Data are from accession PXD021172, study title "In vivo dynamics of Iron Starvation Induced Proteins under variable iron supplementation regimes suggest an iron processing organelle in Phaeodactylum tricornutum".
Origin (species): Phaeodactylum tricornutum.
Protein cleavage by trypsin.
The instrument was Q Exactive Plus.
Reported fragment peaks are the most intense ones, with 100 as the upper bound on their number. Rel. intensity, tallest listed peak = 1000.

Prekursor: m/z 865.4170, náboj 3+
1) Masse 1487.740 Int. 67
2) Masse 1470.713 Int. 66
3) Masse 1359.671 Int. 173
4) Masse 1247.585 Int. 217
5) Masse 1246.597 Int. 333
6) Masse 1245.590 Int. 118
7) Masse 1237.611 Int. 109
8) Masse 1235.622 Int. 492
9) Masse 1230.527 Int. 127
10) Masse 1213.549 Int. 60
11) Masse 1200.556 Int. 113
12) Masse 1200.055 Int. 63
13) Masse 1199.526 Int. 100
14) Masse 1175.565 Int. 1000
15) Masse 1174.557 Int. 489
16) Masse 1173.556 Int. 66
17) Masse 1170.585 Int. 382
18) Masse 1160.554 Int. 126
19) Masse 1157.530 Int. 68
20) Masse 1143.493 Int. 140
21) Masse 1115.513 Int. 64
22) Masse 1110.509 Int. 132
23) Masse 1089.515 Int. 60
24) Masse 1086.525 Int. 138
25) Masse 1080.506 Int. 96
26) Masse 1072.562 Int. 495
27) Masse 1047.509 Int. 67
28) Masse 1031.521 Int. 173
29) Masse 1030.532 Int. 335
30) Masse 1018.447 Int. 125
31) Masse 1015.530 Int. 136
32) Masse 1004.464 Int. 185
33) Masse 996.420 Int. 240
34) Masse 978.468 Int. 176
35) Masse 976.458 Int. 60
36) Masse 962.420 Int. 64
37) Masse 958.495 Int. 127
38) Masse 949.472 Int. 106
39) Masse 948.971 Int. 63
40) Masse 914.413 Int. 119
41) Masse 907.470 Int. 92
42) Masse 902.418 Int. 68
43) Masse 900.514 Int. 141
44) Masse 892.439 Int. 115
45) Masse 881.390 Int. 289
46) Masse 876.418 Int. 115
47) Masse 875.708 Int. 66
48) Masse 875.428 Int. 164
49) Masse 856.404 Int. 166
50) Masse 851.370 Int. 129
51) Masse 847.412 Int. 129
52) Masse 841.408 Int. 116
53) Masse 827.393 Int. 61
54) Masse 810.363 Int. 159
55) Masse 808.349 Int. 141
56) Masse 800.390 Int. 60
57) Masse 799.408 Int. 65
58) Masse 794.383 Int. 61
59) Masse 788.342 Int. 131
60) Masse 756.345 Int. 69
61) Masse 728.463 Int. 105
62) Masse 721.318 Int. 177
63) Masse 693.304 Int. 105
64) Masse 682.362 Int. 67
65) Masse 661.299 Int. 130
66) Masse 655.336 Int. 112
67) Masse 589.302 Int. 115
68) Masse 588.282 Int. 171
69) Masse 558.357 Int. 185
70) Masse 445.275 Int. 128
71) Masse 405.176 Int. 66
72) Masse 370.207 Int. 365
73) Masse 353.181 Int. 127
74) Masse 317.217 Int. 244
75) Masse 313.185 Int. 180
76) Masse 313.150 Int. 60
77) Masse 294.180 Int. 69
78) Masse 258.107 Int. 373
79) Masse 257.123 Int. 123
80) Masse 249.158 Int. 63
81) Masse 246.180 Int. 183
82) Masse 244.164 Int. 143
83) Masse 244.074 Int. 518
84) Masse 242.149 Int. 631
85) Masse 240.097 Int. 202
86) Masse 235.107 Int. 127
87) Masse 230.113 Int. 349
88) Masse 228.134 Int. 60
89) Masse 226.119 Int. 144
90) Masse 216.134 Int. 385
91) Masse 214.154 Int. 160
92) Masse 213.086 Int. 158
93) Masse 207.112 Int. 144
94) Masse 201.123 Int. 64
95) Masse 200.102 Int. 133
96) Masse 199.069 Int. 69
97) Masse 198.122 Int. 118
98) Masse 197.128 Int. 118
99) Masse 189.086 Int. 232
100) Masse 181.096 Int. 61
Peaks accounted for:
* 246.180 = y2
* 317.217 = y3
* 445.275 = y4
* 558.357 = y5
* 728.463 = y7
* 1015.530 = y10
* 1086.525 = y20(2+)
* 189.086 = b2
* 810.363 = b8
* 881.390 = b9
* 996.420 = b10
* 1143.493 = b11
* 1230.527 = b12
* 1245.590 = y23-NH3(2+)
* 258.107 = b3-H2O
* 405.176 = b4-H2O
Candidate: STSFSKGDADFSK(cm)YGDDGILQAVK
Reliability: medium, 70%
Measured neutral mass: 2593.229 Da